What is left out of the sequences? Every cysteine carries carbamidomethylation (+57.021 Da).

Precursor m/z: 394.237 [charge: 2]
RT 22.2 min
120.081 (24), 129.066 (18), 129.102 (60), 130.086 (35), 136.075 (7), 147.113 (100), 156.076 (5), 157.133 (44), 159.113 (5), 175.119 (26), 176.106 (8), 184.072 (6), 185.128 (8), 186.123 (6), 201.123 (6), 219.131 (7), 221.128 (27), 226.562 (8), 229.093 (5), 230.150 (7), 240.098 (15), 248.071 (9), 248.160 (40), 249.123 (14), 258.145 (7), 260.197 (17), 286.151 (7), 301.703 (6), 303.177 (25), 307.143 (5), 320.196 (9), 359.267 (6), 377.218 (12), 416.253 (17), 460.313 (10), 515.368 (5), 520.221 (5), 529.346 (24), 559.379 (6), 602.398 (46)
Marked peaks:
147.11	y1
260.20	y2
359.27	y3
460.31	y4
559.38	y5
229.09	b2
129.10	y1-H2O
130.09	y1-NH3
ID: NNVTVIK (confidence 0.99)
Modifications: none
Molecular formula: C34H62N10O11
Calculated mass: 786.4600 Da
Backbone bonds with an ion: 5 of 6
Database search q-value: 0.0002
From protein: Dihydrolipoyl dehydrogenase (Ferpe_0825, H9UBP8)
Residues: 104-110
Species: Fervidobacterium pennivorans
Observed mass: 786.459 Da
Residues the ladder does not order: none

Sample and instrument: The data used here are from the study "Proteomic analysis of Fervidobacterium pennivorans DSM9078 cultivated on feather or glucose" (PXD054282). Sampled organism(s): Fervidobacterium pennivorans DSM 9078. Recorded for this sample: strain: DSM 9078; genome: CP003260. Enzyme used for proteolysis: trypsin. The mass spectrometer was Orbitrap Exploris 480.